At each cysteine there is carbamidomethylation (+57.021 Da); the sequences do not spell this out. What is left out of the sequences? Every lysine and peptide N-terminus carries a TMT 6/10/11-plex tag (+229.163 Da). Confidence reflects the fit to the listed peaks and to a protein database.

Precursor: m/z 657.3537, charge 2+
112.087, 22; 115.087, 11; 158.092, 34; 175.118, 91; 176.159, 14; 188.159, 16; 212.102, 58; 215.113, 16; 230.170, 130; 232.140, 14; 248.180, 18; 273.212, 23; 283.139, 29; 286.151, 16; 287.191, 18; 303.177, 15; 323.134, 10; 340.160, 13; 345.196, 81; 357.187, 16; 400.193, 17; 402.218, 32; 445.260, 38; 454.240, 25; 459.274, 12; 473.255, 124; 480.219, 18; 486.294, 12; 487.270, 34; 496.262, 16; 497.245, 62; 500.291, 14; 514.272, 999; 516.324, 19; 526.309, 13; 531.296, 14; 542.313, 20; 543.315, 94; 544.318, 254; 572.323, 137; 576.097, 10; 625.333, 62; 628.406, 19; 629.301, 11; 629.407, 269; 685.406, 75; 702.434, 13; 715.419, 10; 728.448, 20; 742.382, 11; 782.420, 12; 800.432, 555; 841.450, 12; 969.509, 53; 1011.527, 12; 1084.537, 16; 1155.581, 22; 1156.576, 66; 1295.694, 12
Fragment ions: 112.087: immonium R-NH3, 158.092: y1-NH3, 175.118: y1, 212.102: int(PN), 215.113: y2-NH3, 230.170: whole tag, 232.140: y2, 283.139: int(PNA), 286.151: y3-NH3, 303.177: y3, 340.160: int(PNAG), 345.196: b1, 400.193: y4-NH3, 402.218: b2, 445.260: a3, 473.255: b3, 497.245: y5-NH3, 514.272: y5, 572.323: b4, 629.301: y6, 685.406: b5, 742.382: y7, 782.420: b6-H2O, 800.432: b6, 841.450: y8, 969.509: y10, 1011.527: b8
Proposed peptides:
- DGAVLDPNAGR (99%)
Mass error: -0.7 ppm; Intensity explained: 69%; Residues the ladder does not order: P7-N8

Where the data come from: Taxonomy: Nematostella vectensis. Experimental condition: material: decellularized mesoglea (extracellular matrix). Proteolytic enzyme: trypsin. The data come from Q Exactive.